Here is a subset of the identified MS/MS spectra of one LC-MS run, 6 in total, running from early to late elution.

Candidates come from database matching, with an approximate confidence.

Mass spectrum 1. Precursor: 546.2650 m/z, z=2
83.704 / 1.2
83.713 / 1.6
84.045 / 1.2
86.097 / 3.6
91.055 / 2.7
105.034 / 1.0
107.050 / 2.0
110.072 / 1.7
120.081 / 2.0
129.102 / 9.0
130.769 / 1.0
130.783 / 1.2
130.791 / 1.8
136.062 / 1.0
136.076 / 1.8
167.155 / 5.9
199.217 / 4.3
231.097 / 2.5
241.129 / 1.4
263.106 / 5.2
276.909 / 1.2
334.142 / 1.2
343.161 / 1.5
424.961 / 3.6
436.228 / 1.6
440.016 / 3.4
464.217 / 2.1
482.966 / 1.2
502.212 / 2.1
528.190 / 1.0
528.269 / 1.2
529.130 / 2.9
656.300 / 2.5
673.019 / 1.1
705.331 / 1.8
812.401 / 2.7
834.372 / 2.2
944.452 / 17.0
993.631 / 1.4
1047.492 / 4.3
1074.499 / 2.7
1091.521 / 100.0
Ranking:
- TREGPDRNF	strong, 90%
Formula: C45H70N16O16
Source protein: OTU domain-containing protein 1 (OTUD1, Q5VV17)
Precursor neutral mass: 1090.515 Da
Order not fixed by the main ion series: T1-R2, G4-D6, N8-F9
Peaks accounted for: y(3) (436.228), y(6) (705.331), y(7) (834.372), b(6) (656.300), b(7) (812.401), y(2)-NH3 (263.106), b(2)-NH3 (241.129), prec (1091.521), immonium E-H2O (84.045), immonium F (120.081)

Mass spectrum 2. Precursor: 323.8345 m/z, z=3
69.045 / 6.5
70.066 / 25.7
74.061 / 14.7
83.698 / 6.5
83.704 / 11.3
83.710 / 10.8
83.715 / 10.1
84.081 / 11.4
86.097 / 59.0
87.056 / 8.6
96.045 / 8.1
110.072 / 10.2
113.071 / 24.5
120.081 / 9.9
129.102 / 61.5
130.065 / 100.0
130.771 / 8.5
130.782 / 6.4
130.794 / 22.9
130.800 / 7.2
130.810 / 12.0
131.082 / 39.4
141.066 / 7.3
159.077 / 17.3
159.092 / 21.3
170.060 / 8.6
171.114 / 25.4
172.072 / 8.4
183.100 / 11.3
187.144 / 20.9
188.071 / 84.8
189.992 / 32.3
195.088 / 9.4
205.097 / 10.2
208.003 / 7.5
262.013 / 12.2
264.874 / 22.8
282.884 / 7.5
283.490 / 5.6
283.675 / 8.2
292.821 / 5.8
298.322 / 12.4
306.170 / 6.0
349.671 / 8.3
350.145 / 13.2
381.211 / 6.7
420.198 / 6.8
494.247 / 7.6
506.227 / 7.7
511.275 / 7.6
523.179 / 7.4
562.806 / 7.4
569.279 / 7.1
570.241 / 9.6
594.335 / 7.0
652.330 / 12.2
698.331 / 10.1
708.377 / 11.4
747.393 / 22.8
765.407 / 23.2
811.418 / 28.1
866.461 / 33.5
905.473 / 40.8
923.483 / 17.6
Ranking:
- GTLKGHNGW	very strong, 99%
Formula: C43H64N14O12
Source protein: Small ribosomal subunit protein RACK1 (RACK1, P63244)
Precursor neutral mass: 968.482 Da
Order not fixed by the main ion series: G1-T2, G5-H6
Peaks accounted for: y(1) (205.097), y(5) (570.241), y(6) (698.331), y(6) 2+ (349.671), y(7) (811.418), b(2) (159.077), b(6) (594.335), b(7) (708.377), b(2)-H2O (141.066), b(8)-H2O (747.393), a(2) (131.082), immonium T (74.061), immonium K-NH3 (84.081), immonium L/I (86.097), immonium N (87.056), immonium H (110.072), immonium W (159.092)

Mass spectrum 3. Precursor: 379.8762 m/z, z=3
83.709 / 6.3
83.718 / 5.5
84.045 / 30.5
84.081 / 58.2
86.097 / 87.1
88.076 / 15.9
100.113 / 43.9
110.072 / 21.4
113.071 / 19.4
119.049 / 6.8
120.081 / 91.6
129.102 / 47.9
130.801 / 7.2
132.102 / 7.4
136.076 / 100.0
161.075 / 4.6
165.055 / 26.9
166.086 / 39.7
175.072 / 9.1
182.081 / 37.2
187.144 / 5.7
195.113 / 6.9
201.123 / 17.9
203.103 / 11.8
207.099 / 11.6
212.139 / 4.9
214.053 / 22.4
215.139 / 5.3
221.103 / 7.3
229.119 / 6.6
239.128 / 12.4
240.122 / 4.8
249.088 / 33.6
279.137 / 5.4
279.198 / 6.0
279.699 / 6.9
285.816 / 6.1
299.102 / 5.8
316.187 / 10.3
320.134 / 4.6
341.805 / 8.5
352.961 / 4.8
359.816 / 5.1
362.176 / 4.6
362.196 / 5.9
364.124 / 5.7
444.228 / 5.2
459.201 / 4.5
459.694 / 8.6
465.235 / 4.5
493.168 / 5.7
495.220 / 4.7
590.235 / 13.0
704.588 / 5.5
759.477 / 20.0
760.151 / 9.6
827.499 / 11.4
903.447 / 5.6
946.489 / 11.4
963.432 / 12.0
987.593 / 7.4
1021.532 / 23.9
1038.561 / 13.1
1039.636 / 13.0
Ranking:
- KTLQKLDEY	strong, 90%
Formula: C51H84N12O17
Source protein: Chloride intracellular channel protein 4 (CLIC4, Q9Y696)
Precursor neutral mass: 1136.607 Da
Order not fixed by the main ion series: K1-D7
Peaks accounted for: y(1) (182.081), b(7) (827.499), b(2)-H2O (212.139), immonium E-H2O (84.045), immonium K-NH3 (84.081), immonium L/I (86.097), immonium Y (136.076)

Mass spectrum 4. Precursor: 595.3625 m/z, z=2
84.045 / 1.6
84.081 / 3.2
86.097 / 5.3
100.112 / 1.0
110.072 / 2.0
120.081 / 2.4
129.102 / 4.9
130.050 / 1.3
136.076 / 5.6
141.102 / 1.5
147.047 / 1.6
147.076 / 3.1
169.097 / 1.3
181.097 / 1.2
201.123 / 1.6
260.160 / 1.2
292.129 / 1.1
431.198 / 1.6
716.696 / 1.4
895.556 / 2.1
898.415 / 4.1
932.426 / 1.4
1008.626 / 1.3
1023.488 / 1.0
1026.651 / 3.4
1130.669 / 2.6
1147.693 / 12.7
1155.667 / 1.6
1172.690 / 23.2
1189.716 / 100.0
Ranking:
- YQRVVKRLAG	strong, 85%
Formula: C53H92N18O13
Precursor neutral mass: 1188.710 Da
Order not fixed by the main ion series: R3-R7, A9-G10
Peaks accounted for: y(2) (147.076), y(3) (260.160), y(9) (1026.651), b(2) (292.129), b(3)-NH3 (431.198), prec (1189.716), immonium Q-NH3 (84.045), immonium K-NH3 (84.081), immonium L/I (86.097), immonium Y (136.076)

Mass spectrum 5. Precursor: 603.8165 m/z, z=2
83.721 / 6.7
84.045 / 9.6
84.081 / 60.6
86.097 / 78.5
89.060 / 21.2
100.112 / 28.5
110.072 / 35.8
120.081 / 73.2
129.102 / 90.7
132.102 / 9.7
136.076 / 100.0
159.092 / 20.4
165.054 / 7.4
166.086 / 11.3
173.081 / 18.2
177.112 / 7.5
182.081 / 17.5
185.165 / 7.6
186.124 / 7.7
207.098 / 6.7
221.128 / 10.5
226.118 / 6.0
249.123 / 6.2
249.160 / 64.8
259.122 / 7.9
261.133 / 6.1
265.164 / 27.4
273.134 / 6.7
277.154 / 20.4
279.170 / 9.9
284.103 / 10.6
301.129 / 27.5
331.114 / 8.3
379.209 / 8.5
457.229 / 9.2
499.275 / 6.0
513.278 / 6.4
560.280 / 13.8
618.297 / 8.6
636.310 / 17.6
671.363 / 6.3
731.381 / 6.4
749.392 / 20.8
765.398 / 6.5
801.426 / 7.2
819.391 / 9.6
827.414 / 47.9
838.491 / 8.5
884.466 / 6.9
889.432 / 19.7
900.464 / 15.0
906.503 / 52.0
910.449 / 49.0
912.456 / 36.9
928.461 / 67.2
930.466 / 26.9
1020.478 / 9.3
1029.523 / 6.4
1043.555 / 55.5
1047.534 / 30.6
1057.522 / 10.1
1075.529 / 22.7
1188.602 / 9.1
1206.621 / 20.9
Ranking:
- YHERLQTFL	very strong, 99%
Formula: C56H83N15O15
Source protein: Histone acetyltransferase type B catalytic subunit (HAT1, O14929)
Precursor neutral mass: 1205.618 Da
Order not fixed by the main ion series: E3-Q6
Peaks accounted for: y(1) (132.102), y(2) (279.170), y(7) (906.503), y(8) (1043.555), b(2) (301.129), b(6) (827.414), b(7) (928.461), b(8) (1075.529), y(8)-H2O 2+ (513.278), b(7)-H2O (910.449), b(8)-H2O (1057.522), a(2) (273.134), a(7) (900.464), a(8) (1047.534), prec (1206.621), TF-CO internal (221.128), TF internal (249.123), immonium E-H2O (84.045), immonium L/I (86.097), immonium H (110.072), immonium F (120.081), immonium Y (136.076)
Probable second peptide in the scan: YLEQLHQLY, charge 2, m/z 603.81; its peaks: y(1) (182.081), b(2) (277.154), y(4) (560.280), y(6) (801.426), b(7) (912.456), y(7) (930.466)

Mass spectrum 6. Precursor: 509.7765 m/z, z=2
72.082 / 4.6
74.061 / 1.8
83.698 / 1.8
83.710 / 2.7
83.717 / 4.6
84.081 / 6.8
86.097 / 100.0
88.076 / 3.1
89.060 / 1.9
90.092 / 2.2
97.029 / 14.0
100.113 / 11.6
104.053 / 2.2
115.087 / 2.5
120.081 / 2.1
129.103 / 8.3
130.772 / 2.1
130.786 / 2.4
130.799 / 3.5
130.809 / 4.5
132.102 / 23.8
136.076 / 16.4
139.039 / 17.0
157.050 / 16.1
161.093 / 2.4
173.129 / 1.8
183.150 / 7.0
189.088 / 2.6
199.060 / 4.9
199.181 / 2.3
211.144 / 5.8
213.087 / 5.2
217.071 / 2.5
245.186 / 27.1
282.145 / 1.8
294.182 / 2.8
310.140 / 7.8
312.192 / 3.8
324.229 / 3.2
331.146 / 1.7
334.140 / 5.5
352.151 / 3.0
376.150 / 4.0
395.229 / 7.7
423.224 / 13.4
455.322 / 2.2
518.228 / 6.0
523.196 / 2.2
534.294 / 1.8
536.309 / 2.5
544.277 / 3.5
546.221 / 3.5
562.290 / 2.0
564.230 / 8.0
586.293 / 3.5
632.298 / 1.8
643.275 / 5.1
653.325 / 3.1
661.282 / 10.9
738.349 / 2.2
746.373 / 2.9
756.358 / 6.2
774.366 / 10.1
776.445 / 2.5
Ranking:
- TSYPDPILL	very strong, 99%
Formula: C48H75N9O15
Source protein: Tumor necrosis factor ligand superfamily member 10 (TNFSF10, P50591)
Precursor neutral mass: 1017.538 Da
Order not fixed by the main ion series: T1-S2, P4-D5
Peaks accounted for: y(1) (132.102), y(2) (245.186), y(4) (455.322), b(2) (189.088), b(3) (352.151), b(5) (564.230), b(6) (661.282), b(7) (774.366), b(3)-H2O (334.140), b(5)-H2O (546.221), b(6)-H2O (643.275), b(7)-H2O (756.358), a(1) (74.061), a(2) (161.093), a(7) (746.373), PI-CO internal (183.150), PI internal (211.144), PD internal (213.087), PDP internal (310.140), PIL internal (324.229), YPD internal (376.150), PDPI internal (423.224), PDPIL internal (536.309), immonium L/I (86.097), immonium Y (136.076)

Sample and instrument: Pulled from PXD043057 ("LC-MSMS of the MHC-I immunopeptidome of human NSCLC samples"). Organism: Homo sapiens. Sample conditions: material: lung tumor tissue; clinical group: non-small cell lung carcinoma; extract: MHC class I immunoprecipitation (W6/32), eluted peptides. Proteolytic digestion was not part of the sample preparation. Tandem mass spectra were obtained on orbitrap.